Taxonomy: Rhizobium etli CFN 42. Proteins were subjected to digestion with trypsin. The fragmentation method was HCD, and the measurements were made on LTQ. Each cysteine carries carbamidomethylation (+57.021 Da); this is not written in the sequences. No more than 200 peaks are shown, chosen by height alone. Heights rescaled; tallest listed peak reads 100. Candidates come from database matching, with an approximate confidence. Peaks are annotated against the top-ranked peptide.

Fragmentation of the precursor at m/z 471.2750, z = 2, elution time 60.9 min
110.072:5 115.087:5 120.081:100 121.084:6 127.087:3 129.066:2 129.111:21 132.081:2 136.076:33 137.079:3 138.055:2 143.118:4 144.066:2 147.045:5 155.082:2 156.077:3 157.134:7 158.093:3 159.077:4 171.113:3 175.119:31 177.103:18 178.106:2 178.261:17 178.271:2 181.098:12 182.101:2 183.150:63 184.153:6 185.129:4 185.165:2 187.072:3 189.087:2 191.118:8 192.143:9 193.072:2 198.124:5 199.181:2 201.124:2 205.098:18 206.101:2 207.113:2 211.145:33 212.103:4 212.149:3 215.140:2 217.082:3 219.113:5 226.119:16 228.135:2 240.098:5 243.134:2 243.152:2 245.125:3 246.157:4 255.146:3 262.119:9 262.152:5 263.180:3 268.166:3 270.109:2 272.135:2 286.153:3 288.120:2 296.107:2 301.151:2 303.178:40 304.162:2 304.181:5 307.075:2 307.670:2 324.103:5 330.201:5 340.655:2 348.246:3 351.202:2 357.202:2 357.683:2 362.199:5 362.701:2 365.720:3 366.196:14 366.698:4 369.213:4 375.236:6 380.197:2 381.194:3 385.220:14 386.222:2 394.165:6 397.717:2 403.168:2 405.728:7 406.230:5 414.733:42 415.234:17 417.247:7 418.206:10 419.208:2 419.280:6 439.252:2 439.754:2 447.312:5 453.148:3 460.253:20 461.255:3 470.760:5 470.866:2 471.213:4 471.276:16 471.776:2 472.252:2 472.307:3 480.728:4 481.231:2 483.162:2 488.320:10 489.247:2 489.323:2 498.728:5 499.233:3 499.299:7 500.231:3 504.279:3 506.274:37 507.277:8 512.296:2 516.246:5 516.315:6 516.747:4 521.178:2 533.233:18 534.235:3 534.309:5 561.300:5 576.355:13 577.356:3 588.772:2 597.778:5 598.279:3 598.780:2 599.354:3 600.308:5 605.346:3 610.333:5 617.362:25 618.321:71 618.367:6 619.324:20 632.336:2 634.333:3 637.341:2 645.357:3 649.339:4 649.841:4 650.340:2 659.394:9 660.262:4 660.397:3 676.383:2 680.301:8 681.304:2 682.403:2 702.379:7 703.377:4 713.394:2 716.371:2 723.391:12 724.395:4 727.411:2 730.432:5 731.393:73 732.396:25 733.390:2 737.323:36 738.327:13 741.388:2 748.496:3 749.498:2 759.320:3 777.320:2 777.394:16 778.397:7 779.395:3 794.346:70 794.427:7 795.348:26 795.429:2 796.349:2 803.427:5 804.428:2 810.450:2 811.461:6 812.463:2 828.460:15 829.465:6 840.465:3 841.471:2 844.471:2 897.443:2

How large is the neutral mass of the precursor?
(m/z − 1.00728) × 2 = 940.535 Da.

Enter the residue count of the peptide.
Peptide length = 9 residues.

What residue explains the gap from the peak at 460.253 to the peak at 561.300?
The gap is 101.047, which matches threonine (T), residue mass 101.048.

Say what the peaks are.
158.093,y1-NH3
175.119,y1
183.150,a2
184.153,a2 iso1
211.145,b2
212.149,b2 iso1
245.125,y2-NH3
262.152,y2
268.166,PIG internal
301.151,y6-NH3^2+
357.202,y7-H2O^2+
369.213,PIGT internal
405.728,y8-H2O^2+
406.230,y8-H2O^2+ iso1
414.733,y8^2+
415.234,y8^2+ iso1
460.253,y4
461.255,y4 iso1
471.276,parent^2+
471.776,parent^2+ iso1
561.300,y5
600.308,y6-H2O
618.321,y6
619.324,y6 iso1
713.394,y7-H2O
810.450,y8-H2O
828.460,y8
829.465,y8 iso1

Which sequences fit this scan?
LPIGTPTSR (confident, 99%)
Probable second peptide in the scan: FGGFDDQR (2+, m/z 471.21): b2 205.098, b3 262.119, y2 303.178, y3 418.206, y4 533.233, y5 680.301, y6 737.323, y7 794.346